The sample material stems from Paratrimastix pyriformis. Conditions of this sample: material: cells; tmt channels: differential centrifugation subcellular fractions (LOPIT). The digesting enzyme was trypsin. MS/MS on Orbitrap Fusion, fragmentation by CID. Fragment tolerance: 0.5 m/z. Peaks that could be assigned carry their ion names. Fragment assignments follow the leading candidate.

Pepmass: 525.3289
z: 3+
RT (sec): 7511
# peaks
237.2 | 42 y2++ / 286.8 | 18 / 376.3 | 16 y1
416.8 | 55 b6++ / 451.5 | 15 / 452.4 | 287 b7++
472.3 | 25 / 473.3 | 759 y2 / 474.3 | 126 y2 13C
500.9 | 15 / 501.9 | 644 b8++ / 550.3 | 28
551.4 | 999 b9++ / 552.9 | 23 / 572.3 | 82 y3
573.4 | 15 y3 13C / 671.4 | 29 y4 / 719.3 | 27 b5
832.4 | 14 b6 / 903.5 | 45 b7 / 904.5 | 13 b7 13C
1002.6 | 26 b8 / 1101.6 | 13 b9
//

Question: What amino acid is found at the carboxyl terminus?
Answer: The residue is lysine (K).

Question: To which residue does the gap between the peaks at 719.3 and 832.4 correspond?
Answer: The separation is 113.1, consistent with leucine or isoleucine (L/I) at residue mass 113.1.

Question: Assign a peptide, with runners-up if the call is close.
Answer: {"(+229.16)-AFAEALAVVPK(+229.16)": "near certain, 99%"}

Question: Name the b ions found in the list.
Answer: b5, b6, b7, b8 and b9.

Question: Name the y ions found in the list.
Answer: y1, y2, y3 and y4.

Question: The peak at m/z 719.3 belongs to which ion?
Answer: The ion at m/z 719.3 is b5, corresponding to the first 5 residues (AFAEA), charge 1+.

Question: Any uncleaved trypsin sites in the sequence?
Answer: None present.